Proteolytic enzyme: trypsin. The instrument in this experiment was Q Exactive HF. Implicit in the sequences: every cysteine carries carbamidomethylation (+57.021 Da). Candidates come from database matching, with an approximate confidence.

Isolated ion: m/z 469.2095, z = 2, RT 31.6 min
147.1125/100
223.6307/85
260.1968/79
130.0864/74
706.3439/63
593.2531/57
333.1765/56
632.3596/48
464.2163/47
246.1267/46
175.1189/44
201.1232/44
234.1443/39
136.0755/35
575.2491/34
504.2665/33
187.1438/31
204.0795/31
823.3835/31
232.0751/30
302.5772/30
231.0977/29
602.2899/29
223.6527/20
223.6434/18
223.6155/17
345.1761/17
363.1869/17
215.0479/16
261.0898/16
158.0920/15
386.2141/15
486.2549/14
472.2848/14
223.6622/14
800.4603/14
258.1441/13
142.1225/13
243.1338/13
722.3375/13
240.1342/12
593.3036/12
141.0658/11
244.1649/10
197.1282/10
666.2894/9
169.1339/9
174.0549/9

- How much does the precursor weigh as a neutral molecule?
  Multiplying (m/z − 1.00728) by 2 gives a neutral mass of 936.404 Da.

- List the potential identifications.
  ACIEMGEK
Confidence: secure

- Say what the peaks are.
  147.1125 y(1) | 130.0864 y(1)-NH3 | 706.3439 y(6) | 593.2531 y(5) | 333.1765 y(3) | 464.2163 y(4) | 575.2491 y(5)-H2O | 204.0795 a(2) | 232.0751 b(2) | 258.1441 y(2)-H2O

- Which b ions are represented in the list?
  b2.

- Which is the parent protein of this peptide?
  phosphoribosylformylglycinamidine synthase (KK1_045178, A0A151QUH5), residues 556 to 563 (other genes whose proteins hold it: 1).

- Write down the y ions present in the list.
  y1, y3, y4, y5 and y6.

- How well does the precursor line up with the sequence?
  theoretical_mz=469.2095; error=0.0 ppm.